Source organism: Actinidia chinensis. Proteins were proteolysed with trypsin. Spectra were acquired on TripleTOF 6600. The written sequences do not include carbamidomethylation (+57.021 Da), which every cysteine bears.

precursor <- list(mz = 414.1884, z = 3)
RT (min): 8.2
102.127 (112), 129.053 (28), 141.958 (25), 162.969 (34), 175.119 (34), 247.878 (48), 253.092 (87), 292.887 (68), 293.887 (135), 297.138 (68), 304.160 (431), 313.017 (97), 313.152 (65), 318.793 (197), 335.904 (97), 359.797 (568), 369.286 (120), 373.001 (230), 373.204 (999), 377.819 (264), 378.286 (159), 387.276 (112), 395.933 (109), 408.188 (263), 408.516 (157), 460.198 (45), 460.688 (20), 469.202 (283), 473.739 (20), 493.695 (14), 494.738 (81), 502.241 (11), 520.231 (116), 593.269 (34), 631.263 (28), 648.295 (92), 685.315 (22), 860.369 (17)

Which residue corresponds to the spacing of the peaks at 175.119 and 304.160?
Spacing 129.041 -> glutamate (E), residue mass 129.043.

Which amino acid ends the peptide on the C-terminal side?
Residue: arginine (R).

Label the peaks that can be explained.
175.119 y1
253.092 b2
297.138 b5++
304.160 y2
408.188 p-H2O+++
408.516 p-NH3+++
460.198 b8-H2O++
460.688 b8-NH3++
469.202 b8++
494.738 y8++
520.231 y4
593.269 b5
631.263 y5-NH3
648.295 y5
860.369 y7

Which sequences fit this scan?
#1 DHKPDQTDER, secure

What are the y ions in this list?
y1, y2, y4, y5, y7 and y8.

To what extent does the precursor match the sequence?
Referenced to the computed m/z of 414.1899, the error is -3.7 ppm.

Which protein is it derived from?
protein-serine/threonine phosphatase (CEY00_Acc10013, A0A2R6R4N6), residues 162 to 171.